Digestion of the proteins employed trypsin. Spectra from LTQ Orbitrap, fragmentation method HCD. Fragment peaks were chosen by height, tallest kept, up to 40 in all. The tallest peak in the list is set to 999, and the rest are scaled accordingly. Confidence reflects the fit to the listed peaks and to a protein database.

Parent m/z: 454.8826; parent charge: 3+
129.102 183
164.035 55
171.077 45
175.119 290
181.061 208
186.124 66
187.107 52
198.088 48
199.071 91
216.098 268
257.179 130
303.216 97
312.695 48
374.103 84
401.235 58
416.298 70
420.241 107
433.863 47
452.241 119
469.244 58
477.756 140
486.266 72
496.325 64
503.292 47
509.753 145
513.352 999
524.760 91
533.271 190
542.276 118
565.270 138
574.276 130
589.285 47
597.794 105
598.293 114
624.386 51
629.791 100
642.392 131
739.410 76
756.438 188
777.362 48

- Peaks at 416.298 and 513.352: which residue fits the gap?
  The residue mass of proline (P) is 97.053, which matches the gap of 97.054.

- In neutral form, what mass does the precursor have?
  Result 1361.626 Da; calc: (m/z − 1.00728) × 3.

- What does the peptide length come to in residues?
  The peptide has 11 residues.

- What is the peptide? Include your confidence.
  SQEDM[Oxidation]NEPLKR (secure, 99%)

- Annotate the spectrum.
  175.12 (y1) | 198.09 (b2-H2O) | 199.07 (b2-NH3) | 216.10 (b2) | 257.18 (y4²⁺) | 303.22 (y2) | 312.70 (y5-H2O²⁺) | 416.30 (y3) | 420.24 (y7-CH4SO²⁺) | 452.24 (y7²⁺) | 477.76 (y8-CH4SO²⁺) | 496.33 (y4-NH3) | 509.75 (y8²⁺) | 513.35 (y4) | 542.28 (y9-CH4SO²⁺) | 565.27 (y9-H2O²⁺) | 574.28 (y9²⁺) | 624.39 (y5-H2O) | 629.79 (y10-NH3²⁺) | 642.39 (y5) | 739.41 (y6-NH3) | 756.44 (y6)

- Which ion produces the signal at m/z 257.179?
  The annotation at m/z 257.179 is y4²⁺, which stands for the last 4 residues (PLKR), charge 2+.

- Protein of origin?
  CLIP-associating protein 2 (CLASP2, O75122), residues 955 to 965.

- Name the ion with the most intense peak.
  The ion observed at m/z 513.352 is y4. It represents the last 4 residues (PLKR), charge 1+.